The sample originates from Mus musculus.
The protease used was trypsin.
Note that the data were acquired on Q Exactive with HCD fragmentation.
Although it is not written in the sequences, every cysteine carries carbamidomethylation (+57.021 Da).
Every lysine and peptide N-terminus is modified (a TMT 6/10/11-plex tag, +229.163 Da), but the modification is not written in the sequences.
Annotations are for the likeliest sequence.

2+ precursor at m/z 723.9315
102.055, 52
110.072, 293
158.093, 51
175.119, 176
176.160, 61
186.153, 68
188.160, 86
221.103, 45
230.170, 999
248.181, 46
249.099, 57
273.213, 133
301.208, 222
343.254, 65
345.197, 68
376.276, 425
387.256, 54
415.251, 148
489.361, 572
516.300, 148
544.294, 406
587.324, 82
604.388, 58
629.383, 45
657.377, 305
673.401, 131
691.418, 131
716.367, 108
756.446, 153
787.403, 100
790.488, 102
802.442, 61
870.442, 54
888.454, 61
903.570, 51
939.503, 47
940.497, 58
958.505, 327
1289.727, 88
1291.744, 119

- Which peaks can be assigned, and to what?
  376.276: y1 +K
489.361: y2 +I
604.388: y3 +D
691.418: y4 +S
790.488: y5 +V
903.570: y6 +L
301.208: b1 +A
415.251: b2 +N
544.294: b3 +E
657.377: b4 +L
756.446: b5 +V
958.505: b7 +SD
940.497: b7-H2O
273.213: a1
387.256: a2
516.300: a3
629.383: a4
102.055: imm. E
230.170: intact tag

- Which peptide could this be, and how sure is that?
  ANELVSDIK [confident, 99%]

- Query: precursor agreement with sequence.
  Theoretical m/z 723.9320; mass error -0.8 ppm.